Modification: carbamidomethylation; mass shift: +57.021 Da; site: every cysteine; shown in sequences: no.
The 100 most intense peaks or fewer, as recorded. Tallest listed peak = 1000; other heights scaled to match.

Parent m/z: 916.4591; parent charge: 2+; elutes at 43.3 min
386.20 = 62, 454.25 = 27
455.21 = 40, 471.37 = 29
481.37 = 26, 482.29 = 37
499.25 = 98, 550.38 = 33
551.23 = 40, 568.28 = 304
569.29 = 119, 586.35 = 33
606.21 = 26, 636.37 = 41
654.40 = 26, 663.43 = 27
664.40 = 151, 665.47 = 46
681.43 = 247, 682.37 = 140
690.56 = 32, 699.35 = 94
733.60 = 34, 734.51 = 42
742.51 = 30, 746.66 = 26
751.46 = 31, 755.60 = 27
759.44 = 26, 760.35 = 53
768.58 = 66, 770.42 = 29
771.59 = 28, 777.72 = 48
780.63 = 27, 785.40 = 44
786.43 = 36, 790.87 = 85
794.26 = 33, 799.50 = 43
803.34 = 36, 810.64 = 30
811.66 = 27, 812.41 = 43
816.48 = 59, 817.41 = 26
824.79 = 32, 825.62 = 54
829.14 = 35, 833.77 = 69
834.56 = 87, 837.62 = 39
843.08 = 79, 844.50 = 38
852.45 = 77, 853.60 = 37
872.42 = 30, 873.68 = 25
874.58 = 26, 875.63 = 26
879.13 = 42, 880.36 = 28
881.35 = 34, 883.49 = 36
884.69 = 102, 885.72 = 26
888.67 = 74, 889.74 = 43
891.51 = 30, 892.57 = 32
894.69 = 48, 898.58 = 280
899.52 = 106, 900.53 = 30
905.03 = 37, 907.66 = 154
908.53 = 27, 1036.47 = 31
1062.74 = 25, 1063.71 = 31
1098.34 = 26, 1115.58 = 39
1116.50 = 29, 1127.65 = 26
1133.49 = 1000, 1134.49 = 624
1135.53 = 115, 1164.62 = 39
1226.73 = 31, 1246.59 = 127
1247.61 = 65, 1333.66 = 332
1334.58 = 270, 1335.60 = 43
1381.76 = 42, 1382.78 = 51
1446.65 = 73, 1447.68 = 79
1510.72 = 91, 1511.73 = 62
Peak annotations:
mz,ion
760.35,y7
1036.47,y9 +IY
1133.49,y10 +P
1246.59,y11 +I
1333.66,y12 +S
1446.65,y13 +I
386.20,b4
499.25,b5 +I
586.35,b6 +S
699.35,b7 +I
1381.76,b13
1510.72,b14 +E
482.29,b5-NH3
568.28,b6-H2O
681.43,b7-H2O
891.51,b9-H2O
892.57,b9-NH3
907.66,prec-H2O^2
1134.49,y10 13C
1247.61,y11 13C
1334.58,y12 13C
1447.68,y13 13C
1511.73,b14 13C
Best hit: SANLISIPIYHATESSE, probability 0.99
Modified residues: none | Theoretical neutral mass: 1830.9000 Da | Mass error: +2.0 ppm | Explained intensity: 52% | Bonds covered: 8 of 16 | Observed mass: 1830.904 Da | Specificity: one end was not made by the enzyme

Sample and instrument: Synthetic tryptic peptides representing human proteins were made in pools of about 1,000 peptides and measured by LC-MS/MS. Runs differ by peptide pool and by fragmentation method (HCD, CID, ETD, EThCD), to build a spectral library for deep-learning spectrum prediction. The sample: run type: standard; material: synthetic tryptic peptide pool. The instrument was Orbitrap Fusion ETD, and the fragmentation method was CID. Fragment tolerance: 0.5 m/z. No biological sample was used; the peptides were synthesised.